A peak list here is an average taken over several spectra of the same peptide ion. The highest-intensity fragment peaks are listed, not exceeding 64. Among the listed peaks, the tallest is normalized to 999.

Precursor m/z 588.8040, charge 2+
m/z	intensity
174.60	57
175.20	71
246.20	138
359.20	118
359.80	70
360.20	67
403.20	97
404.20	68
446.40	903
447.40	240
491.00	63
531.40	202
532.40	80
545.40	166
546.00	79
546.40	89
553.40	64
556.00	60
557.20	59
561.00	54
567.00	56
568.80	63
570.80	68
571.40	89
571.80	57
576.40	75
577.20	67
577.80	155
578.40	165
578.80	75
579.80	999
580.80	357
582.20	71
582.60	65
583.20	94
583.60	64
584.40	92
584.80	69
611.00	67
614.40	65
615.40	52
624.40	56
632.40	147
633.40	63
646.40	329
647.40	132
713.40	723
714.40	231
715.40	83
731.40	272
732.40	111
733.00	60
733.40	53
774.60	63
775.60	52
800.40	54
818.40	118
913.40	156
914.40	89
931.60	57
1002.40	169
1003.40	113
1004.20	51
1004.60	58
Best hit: Q(pyro)GYAQTVSLAR 99%
PTMs: cyclisation to pyroglutamate on Q1
Intensity explained: 67%
Ion assignments: 175.20 = y1; 246.20 = y2; 359.20 = y3; 403.20 = b4; 446.40 = y4; 447.40 = y4 13C; 531.40 = b5; 532.40 = b5 13C; 545.40 = y5; 579.80 = prec-H2O 2+; 614.40 = b6-H2O; 632.40 = b6; 633.40 = b6 13C; 646.40 = y6; 647.40 = y6 13C; 713.40 = b7-H2O; 714.40 = b7-H2O 13C; 731.40 = b7; 732.40 = b7 13C; 774.60 = y7; 800.40 = b8-H2O; 818.40 = b8; 913.40 = b9-H2O; 914.40 = b9-H2O 13C; 931.60 = b9; 1002.40 = b10; 1003.40 = b10 13C

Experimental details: The sample was sourced from Danio rerio. Fragmentation mode: CID. Fragment m/z values are accurate only to about 0.5.